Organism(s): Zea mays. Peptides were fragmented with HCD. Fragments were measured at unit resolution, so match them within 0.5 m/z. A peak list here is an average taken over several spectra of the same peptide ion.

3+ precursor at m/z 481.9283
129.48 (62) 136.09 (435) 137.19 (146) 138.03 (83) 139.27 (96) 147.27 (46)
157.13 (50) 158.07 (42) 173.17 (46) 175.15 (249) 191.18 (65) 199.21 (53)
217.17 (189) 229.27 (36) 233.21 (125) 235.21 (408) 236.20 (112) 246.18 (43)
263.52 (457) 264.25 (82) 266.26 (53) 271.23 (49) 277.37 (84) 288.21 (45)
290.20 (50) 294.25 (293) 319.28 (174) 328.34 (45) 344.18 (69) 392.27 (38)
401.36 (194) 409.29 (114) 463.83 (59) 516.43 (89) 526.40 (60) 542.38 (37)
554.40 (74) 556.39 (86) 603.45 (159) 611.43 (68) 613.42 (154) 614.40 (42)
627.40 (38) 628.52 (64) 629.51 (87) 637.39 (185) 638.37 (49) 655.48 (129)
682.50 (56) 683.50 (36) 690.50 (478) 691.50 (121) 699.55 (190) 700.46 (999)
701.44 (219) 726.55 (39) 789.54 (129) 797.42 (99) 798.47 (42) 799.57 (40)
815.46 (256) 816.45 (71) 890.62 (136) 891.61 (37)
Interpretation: RHPYTVSSDILR
Probability: 0.99
Modifications: none; Elemental formula: C63H102N20O19; Calculated monoisotopic mass: 1442.7630 Da; Intensity explained: 35%; Order not fixed by the main ion series: R1-H2, P3-Y4
Peak annotations:
129.48 (62)(unassigned) 136.09 (435)(Imm-Y) 137.19 (146)(unassigned) 138.03 (83)(unassigned) 139.27 (96)(unassigned) 147.27 (46)(unassigned)
157.13 (50)(unassigned) 158.07 (42)(unassigned) 173.17 (46)(unassigned) 175.15 (249)(y1) 191.18 (65)(unassigned) 199.21 (53)(unassigned)
217.17 (189)(unassigned) 229.27 (36)(unassigned) 233.21 (125)(unassigned) 235.21 (408)(unassigned) 236.20 (112)(unassigned) 246.18 (43)(unassigned)
263.52 (457)(unassigned) 264.25 (82)(unassigned) 266.26 (53)(a2) 271.23 (49)(y2-NH3) 277.37 (84)(unassigned) 288.21 (45)(y2)
290.20 (50)(unassigned) 294.25 (293)(b2) 319.28 (174)(unassigned) 328.34 (45)(b5++) 344.18 (69)(unassigned) 392.27 (38)(unassigned)
401.36 (194)(y3) 409.29 (114)(unassigned) 463.83 (59)(unassigned) 516.43 (89)(y4) 526.40 (60)(a4) 542.38 (37)(unassigned)
554.40 (74)(b4) 556.39 (86)(unassigned) 603.45 (159)(y5) 611.43 (68)(unassigned) 613.42 (154)(unassigned) 614.40 (42)(unassigned)
627.40 (38)(unassigned) 628.52 (64)(unassigned) 629.51 (87)(unassigned) 637.39 (185)(b5-H2O) 638.37 (49)(unassigned) 655.48 (129)(b5)
682.50 (56)(unassigned) 683.50 (36)(unassigned) 690.50 (478)(y6) 691.50 (121)(y6 isotope) 699.55 (190)(unassigned) 700.46 (999)(unassigned)
701.44 (219)(unassigned) 726.55 (39)(unassigned) 789.54 (129)(y7) 797.42 (99)(unassigned) 798.47 (42)(unassigned) 799.57 (40)(unassigned)
815.46 (256)(unassigned) 816.45 (71)(unassigned) 890.62 (136)(y8) 891.61 (37)(y8 isotope)